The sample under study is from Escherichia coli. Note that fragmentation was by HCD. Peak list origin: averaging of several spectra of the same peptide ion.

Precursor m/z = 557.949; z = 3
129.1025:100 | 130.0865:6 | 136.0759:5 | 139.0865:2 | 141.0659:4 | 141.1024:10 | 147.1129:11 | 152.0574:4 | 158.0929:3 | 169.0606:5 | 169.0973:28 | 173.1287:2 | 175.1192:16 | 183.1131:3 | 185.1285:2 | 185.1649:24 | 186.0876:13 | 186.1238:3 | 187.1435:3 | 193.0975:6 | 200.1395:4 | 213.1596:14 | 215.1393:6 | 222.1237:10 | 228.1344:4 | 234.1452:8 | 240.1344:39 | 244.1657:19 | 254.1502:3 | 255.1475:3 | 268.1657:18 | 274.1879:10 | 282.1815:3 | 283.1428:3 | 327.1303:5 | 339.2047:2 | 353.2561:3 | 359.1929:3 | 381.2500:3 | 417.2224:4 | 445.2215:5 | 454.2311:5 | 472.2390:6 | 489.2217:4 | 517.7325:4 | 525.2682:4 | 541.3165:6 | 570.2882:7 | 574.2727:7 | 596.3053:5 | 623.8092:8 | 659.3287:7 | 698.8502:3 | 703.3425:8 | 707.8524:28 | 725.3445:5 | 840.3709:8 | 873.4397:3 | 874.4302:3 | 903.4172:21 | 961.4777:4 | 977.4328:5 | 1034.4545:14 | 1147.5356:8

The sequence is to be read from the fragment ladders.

Precursor (3+) at m/z 557.949: neutral mass 1670.825 Da.

y-ion ladder, read starting at the C-terminus, from H2O plus a proton (19.018):
y1 147.1129: +128.0951 = K
y2 234.1452: +87.0323 = S
y(n) 454.2311: +220.0859 = a mass that would fit G + Y
y(n) 525.2682: +71.0371 = A
y(n) 596.3053: +71.0371 = A
y(n) 725.3445: +129.0392 = E
y(n) 840.3709: +115.0264 = D
y(n) 977.4328: +137.0619 = H
y(n) 1034.4545: +57.0217 = G
Last y ion to whole peptide (MH+): 637.38 = a gap that this step does not resolve

Together the steps give [gap 637.38]GHDEAA[gap 220.0859]SK, with each open stretch written as its mass.

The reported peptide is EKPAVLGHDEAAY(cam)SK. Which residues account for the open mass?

The gap of 637.38 is EKPAVL, calculated 637.380.
The gap of 220.0859 is Y(cam), calculated 220.085.
Calculated mass 1670.826 Da; observed 1670.825 Da.

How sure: very high
Fragment ions:
m/z 129.1025: y(1)-H2O
m/z 130.0865: y(1)-NH3
m/z 136.0759: imm(Y)
m/z 147.1129: y(1)
m/z 169.0973: b(3)-H2O++
m/z 234.1452: y(2)
m/z 240.1344: b(2)-H2O
m/z 254.1502: b(5)-H2O++
m/z 268.1657: internal-PAV
m/z 339.2047: b(7)-H2O++
m/z 381.2500: internal-PAVL
m/z 454.2311: y(3)
m/z 472.2390: y(13)+++
m/z 489.2217: y(8)++
m/z 517.7325: y(9)++
m/z 525.2682: y(4)
m/z 596.3053: y(5)
m/z 623.8092: y(11)++
m/z 659.3287: y(12)++
m/z 698.8502: y(13)-H2O++
m/z 707.8524: y(13)++
m/z 725.3445: y(6)
m/z 840.3709: y(7)
m/z 977.4328: y(8)
m/z 1034.4545: y(9)